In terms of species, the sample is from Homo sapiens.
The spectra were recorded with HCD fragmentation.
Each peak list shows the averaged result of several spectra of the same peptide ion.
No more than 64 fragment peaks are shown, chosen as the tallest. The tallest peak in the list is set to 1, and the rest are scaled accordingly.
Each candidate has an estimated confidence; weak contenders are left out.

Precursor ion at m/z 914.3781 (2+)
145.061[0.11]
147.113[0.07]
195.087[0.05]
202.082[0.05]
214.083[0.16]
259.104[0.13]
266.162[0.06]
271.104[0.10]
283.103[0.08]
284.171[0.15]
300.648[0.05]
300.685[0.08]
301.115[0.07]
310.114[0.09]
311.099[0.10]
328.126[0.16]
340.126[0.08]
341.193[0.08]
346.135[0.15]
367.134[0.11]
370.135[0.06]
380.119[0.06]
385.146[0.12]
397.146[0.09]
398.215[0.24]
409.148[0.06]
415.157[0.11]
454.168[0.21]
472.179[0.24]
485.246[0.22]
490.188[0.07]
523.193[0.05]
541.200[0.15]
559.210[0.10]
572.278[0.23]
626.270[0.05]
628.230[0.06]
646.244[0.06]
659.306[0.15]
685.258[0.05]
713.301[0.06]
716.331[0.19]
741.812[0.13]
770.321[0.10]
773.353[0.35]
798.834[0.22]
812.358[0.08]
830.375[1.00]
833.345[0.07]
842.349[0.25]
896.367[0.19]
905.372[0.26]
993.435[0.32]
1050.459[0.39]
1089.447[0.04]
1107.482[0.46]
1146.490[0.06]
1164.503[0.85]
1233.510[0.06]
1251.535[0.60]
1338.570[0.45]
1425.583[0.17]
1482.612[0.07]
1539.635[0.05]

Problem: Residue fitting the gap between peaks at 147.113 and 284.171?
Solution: They sit 137.058 apart, and that matches histidine (H) (residue mass 137.059).

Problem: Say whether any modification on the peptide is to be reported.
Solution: No, none.

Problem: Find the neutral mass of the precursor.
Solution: In daltons, 1826.742, from (m/z − 1.00728) × 2.

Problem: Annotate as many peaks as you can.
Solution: y1 +K at 147.113; y2 +H at 284.171; y3 +G at 341.193; y4 +G at 398.215; y5 +S at 485.246; y6 +S at 572.278; y7 +S at 659.306; y8 +G at 716.331; y9 +G at 773.353; y10 +G at 830.375; y11 +Y at 993.435; y12 +G at 1050.459; y13 +G at 1107.482; y14 +G at 1164.503; y15 +S at 1251.535; y15++ at 626.270; y16 +S at 1338.570; y17++ +S at 713.301; y18 +G at 1482.612; y18++ at 741.812; y19 +G at 1539.635; y19++ at 770.321; y20++ +G at 798.834; y21++ +S at 842.349; b2 +GS at 145.061; b5 +SGG at 346.135; b7 +GS at 490.188; y2-H2O at 266.162; y10-H2O at 812.358; y14-H2O at 1146.490; y21-H2O++ at 833.345; b3-H2O at 214.083; b4-H2O at 271.104; b5-H2O at 328.126; b6-H2O at 385.146; b7-H2O at 472.179; b8-H2O at 559.210; b9-H2O at 646.244; prec-H2O++ at 905.372; int GH at 195.087; int SGG at 202.082; int SGGG at 259.104

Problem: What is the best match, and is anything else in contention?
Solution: GSSGGGSSSGGGYGGGSSSGGHK
Assignment confidence: 0.99
Next best: none found

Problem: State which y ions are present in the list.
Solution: y1, y2, y3, y4, y5, y6, y7, y8, y9, y10, y11, y12, y13, y14, y15, y16, y17, y18, y19, y20 and y21.